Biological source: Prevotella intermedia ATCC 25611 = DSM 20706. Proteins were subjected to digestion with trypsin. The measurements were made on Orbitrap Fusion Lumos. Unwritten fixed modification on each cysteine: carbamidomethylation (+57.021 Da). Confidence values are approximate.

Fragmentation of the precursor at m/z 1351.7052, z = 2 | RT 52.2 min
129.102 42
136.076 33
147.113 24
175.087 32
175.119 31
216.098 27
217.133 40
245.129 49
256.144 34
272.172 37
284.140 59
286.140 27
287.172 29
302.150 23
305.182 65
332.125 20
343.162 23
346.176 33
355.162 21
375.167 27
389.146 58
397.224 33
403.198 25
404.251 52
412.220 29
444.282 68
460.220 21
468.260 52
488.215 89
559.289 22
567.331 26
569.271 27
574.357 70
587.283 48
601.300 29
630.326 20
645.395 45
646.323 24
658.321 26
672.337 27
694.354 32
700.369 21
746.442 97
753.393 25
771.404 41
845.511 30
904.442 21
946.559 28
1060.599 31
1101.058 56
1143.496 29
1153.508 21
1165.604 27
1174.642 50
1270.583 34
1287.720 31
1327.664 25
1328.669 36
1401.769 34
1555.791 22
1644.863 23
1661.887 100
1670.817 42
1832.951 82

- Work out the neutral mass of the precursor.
  Computed: 2701.396 Da. Method: (m/z − 1.00728) × 2.

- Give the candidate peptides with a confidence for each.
  VGEW[+15.9949]VIAVGNPYNLNNTVTAGIVSAK
Confidence in the match: high, 90%
Runners-up: none

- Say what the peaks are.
  147.11: y1, 305.18: y3, 404.25: y4, 574.36: y6, 645.40: y7, 746.44: y8, 845.51: y9, 946.56: y10, 1060.60: y11, 1174.64: y12, 1287.72: y13, 1401.77: y14, 1661.89: y16, 1832.95: y18, 286.14: b3, 488.22: b4, 587.28: b5, 700.37: b6, 771.40: b7, 287.17: y3-18, 1644.86: y16-17, 569.27: b5-18, 753.39: b7-18, 129.10: a2, 460.22: a4, 559.29: a5, 216.10: int(NT), 302.15: int(W[+15.9949]V), 332.13: int(EW[+15.9949]), 375.17: int(NPY), 389.15: int(GEW[+15.9949]), 136.08: imm. Y

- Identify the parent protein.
  Deoxyribonuclease HsdR (CTM58_00670, A0A2M8TS53), residues 175 to 200 (shared; other genes: 8).

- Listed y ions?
  y1, y3, y4, y6, y7, y8, y9, y10, y11, y12, y13, y14, y16 and y18.

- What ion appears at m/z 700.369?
  The peak at m/z 700.369 comes from b6, that is, the first 6 residues (VGEWVI), charge 1+.

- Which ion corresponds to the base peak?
  Assignment for m/z 1661.887: y16, i.e. the last 16 residues (PYNLNNTVTAGIVSAK), charge 1+.